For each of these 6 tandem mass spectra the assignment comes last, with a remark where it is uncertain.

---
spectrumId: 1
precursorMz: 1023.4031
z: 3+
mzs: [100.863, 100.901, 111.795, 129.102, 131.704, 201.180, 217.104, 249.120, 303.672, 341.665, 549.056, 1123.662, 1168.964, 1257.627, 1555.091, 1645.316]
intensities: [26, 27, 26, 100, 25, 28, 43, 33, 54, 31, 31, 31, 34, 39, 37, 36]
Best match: no reliable match
Precursor neutral mass: 3067.187 Da

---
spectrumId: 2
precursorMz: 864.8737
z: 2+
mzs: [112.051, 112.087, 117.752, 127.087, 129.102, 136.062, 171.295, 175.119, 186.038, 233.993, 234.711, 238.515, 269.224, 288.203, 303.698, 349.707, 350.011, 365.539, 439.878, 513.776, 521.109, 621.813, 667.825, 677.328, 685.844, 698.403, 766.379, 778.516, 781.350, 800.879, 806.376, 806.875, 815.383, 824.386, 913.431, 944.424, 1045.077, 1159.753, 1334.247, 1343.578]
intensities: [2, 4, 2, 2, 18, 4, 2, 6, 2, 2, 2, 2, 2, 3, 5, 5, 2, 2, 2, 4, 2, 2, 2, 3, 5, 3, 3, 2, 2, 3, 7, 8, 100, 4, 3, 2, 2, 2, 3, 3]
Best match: no reliable match
Precursor neutral mass: 1727.733 Da

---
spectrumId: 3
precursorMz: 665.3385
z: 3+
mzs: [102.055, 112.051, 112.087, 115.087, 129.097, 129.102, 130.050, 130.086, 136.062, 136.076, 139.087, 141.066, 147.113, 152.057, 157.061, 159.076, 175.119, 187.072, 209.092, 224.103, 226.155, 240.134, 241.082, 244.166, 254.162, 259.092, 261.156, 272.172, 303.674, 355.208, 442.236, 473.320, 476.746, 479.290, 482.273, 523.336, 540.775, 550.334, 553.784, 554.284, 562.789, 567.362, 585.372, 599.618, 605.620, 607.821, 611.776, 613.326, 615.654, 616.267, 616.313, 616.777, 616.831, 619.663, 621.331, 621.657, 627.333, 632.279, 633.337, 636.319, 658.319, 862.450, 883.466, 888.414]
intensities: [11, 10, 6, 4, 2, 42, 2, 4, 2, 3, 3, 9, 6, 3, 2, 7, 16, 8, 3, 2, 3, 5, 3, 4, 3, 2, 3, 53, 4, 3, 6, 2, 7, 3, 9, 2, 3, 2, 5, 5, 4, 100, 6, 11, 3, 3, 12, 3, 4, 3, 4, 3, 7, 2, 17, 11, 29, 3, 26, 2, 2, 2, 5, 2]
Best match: none found
Precursor neutral mass: 1992.994 Da

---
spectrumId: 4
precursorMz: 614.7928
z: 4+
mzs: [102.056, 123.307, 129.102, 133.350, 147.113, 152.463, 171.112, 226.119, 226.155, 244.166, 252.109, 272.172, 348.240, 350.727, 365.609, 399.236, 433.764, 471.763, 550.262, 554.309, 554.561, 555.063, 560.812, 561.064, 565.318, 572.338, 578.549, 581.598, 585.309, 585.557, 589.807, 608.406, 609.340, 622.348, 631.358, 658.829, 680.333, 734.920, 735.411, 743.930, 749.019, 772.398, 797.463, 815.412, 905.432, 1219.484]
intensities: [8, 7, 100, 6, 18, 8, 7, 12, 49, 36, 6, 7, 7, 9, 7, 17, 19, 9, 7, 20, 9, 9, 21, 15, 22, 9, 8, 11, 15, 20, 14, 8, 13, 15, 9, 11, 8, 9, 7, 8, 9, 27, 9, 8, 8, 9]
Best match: unknown
Precursor neutral mass: 2455.142 Da

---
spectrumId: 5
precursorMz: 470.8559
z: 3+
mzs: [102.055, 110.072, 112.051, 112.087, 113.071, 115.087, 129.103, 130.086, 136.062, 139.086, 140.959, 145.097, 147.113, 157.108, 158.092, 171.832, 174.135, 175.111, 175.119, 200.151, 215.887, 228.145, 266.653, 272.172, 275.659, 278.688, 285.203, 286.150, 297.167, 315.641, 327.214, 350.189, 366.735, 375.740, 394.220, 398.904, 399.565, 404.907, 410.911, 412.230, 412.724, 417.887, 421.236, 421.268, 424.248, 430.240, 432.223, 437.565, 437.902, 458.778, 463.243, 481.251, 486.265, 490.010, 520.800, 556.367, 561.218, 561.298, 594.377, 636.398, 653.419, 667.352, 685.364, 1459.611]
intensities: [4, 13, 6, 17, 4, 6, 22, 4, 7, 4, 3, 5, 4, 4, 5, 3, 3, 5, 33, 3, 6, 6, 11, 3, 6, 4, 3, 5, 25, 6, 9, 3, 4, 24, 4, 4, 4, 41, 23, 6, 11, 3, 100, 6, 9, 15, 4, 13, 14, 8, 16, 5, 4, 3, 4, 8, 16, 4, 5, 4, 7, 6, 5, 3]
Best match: none found
Precursor neutral mass: 1409.546 Da

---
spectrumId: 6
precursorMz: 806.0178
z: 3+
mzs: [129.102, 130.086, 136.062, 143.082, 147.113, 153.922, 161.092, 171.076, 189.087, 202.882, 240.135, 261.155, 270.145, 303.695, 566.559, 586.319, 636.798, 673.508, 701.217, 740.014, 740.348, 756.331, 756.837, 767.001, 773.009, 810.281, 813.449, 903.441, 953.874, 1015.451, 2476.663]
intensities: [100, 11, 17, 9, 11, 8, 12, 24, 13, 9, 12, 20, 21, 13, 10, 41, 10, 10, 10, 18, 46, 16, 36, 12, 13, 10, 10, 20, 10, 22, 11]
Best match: no peptide assigned
Precursor neutral mass: 2415.032 Da

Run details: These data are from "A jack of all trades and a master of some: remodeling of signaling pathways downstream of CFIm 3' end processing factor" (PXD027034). The sample under study is from Homo sapiens. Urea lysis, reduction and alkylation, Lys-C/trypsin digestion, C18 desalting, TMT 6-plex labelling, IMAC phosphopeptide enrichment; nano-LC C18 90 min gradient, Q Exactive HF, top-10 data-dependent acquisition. Measured on Q Exactive HF.